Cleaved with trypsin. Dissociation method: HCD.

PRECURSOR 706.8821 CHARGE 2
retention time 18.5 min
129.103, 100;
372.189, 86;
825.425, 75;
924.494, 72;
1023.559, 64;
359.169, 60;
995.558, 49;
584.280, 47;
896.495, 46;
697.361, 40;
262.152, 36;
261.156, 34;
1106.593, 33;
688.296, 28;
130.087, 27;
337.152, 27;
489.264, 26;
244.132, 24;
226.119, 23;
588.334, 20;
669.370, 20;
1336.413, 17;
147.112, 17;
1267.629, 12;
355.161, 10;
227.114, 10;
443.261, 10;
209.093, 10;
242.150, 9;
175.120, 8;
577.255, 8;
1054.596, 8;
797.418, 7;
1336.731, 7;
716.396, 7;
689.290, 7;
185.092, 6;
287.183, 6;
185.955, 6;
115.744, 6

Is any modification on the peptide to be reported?
Yes. To report: formylation on T10.

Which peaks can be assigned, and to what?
{"129.103": "y1-18", "130.087": "y1-17", "147.112": "y1", "226.119": "internal-PQ", "227.114": "b2-17", "242.150": "internal-QL", "244.132": "y2-17", "261.156": "y2", "359.169": "b3", "372.189": "y3-18", "489.264": "y4", "584.280": "b5", "588.334": "y5", "669.370": "a6", "697.361": "b6", "716.396": "y6", "825.425": "b7", "896.495": "a8", "924.494": "b8", "995.558": "a9", "1023.559": "b9", "1054.596": "y9"}

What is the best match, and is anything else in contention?
SRDPQLQVVT[Formyl]NK
Reliability: 90%

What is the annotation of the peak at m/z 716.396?
Assignment for m/z 716.396: y6, i.e. the last 6 residues (QVVTNK), charge 1+.

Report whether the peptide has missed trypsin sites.
Missed after R2; count 1.

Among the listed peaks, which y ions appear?
y1, y2, y4, y5, y6 and y9.

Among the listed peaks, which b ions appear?
b3, b5, b6, b7, b8 and b9.